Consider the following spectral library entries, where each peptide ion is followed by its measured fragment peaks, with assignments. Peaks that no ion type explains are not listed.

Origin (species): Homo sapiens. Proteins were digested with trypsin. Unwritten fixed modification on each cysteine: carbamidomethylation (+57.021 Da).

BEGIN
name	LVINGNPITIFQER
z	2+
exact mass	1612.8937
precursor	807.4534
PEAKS
326.250  121 (b3)
432.214  138 (y3)
502.281  212 (y8 2+)
579.289  483 (y4)
583.354  283 (a6)
594.325  193 (b6-NH3)
611.354  502 (b6)
691.369  155 (b7-NH3)
701.376  318 (y12 2+)
701.883  519 (y12 2+ iso1)
793.418  1000 (y6)
798.937  197 (precursor-NH3 2+)
1003.552  919 (y8)
1174.609  130 (y10)
END
ID confidence: high, 99%

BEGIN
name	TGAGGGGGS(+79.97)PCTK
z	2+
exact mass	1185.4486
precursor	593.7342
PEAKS
248.159  160 (y2)
422.153  188 (y8 2+)
470.171  221 (y10-H2O 2+)
505.241  739 (y4)
514.698  199 (y11 2+)
515.220  181 (b8)
543.204  294 (y12 2+)
544.743  174 (precursor-H3PO4 2+)
631.288  188 (y6-H3PO4)
672.243  167 (y5)
802.345  403 (y9-H3PO4)
843.302  440 (y8)
900.324  332 (y9)
957.353  1000 (y10)
END
ID confidence: high, 99%

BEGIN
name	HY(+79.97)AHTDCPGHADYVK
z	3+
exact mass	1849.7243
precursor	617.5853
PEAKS
366.690  387 (y6 2+)
443.724  408 (y8 2+)
483.157  755 (b7 2+)
523.740  497 (y9 2+)
531.678  476 (b8 2+)
560.190  785 (b9 2+)
581.251  410 (y10 2+)
589.193  579 (b4)
611.586  1000 (precursor-H2O 3+)
631.790  497 (y11 2+)
803.275  993 (b13 2+)
805.263  452 (b6)
852.818  991 (b14 2+)
886.440  954 (y8)
965.307  419 (b7)
END
ID confidence: high, 99%